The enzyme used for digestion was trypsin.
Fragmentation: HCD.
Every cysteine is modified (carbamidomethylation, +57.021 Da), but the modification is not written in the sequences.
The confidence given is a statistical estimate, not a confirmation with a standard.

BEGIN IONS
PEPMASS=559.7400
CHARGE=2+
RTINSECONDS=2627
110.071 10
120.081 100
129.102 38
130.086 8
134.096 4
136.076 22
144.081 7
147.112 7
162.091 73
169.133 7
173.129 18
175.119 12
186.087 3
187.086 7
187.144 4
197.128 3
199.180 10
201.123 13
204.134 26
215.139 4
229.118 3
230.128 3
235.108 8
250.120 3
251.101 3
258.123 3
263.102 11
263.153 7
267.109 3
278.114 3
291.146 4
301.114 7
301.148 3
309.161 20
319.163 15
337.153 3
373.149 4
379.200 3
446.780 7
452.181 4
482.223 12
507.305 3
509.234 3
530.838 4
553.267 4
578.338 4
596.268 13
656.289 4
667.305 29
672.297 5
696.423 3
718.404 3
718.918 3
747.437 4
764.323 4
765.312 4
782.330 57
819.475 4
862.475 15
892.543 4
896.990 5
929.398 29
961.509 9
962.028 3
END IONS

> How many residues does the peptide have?
Residues: 9.

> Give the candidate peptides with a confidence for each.
(ac)-FFDANYDGK (prob. 0.90)

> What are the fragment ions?
120.081 -> Imm-F, 162.091 -> a1, 782.330 -> y7, 129.102 -> y1-H2O, 667.305 -> y6, 929.398 -> y8, 204.134 -> y2, 136.076 -> Imm-Y, 309.161 -> a2, 319.163 -> y3, 596.268 -> y5, 482.223 -> y4, 263.102 -> FD internal, 130.086 -> y1-NH3, 235.108 -> FD-CO internal, 147.112 -> y1, 301.114 -> DAN internal, 765.312 -> y7-NH3, 452.181 -> b3, 764.323 -> y7-H2O, 301.148 -> y3-H2O, 186.087 -> AN internal, 278.114 -> NY internal, 337.153 -> b2, 250.120 -> NY-CO internal
Looks chimeric with: LEHEYIQNFKILQAGFKR (4+), giving 175.119 -> y1, 507.305 -> y4, 509.234 -> b4, 578.338 -> y5, 672.297 -> b5